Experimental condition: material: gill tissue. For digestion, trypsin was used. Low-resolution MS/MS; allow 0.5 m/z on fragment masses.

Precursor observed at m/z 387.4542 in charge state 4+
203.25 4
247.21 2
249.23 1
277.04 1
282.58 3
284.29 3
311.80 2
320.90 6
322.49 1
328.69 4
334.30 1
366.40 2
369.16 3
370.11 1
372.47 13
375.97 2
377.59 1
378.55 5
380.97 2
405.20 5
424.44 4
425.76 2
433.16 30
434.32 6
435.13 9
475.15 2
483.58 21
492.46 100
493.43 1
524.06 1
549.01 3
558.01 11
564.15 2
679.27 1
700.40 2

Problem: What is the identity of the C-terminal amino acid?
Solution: Lysine, i.e. K.

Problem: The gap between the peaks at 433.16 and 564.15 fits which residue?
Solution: The peaks are 130.99 apart, matching methionine (M) with residue mass 131.04.

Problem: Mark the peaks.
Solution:
435.13  y7^2
492.46  y8^2
558.01  y9^2
372.47  y9^3
433.16  b4
564.15  b5
369.16  y6-H2O^2
425.76  y7-H2O^2
483.58  y8-H2O^2 or y8-NH3^2
434.32  b4 13C

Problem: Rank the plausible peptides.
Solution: YIGVMDLDIKDHK
Probability: 0.99

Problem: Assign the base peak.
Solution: m/z 492.46 is identified as y8^2, representing the last 8 residues (DLDIKDHK), charge 2+.

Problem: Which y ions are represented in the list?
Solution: y7, y8 and y9.

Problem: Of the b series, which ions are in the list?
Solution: b4 and b5.